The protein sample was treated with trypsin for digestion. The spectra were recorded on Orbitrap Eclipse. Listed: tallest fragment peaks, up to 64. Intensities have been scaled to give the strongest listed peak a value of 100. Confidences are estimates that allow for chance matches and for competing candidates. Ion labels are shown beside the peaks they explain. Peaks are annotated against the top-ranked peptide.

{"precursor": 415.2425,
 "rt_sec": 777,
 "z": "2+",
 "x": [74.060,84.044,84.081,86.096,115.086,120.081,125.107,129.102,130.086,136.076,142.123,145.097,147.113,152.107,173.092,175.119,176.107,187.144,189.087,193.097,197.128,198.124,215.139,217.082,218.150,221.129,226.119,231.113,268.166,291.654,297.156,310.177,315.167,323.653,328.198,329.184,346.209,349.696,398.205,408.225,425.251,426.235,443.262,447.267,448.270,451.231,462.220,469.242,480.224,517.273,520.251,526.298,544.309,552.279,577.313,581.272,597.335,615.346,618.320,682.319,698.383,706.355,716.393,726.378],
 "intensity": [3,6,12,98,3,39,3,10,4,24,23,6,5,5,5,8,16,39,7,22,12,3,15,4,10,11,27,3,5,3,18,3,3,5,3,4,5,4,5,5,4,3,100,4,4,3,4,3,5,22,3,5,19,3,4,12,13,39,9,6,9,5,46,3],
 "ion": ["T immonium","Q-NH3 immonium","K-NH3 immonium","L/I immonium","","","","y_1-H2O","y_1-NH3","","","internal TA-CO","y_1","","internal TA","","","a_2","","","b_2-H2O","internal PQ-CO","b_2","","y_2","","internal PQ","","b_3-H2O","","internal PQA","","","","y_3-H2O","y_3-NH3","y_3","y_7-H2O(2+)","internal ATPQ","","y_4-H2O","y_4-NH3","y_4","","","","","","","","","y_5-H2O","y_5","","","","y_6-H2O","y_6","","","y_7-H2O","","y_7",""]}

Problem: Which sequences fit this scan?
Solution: ITATPQAK 0.99

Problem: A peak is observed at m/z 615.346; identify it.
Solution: Identity of m/z 615.346: y_6 - the last 6 residues (ATPQAK), charge 1+.

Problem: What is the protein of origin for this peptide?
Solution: Dihydrolipoamide acetyltransferase component of pyruvate dehydrogenase complex (KIW84_066128, A0A9D4WGX6, Pisum sativum), residues 185 to 192.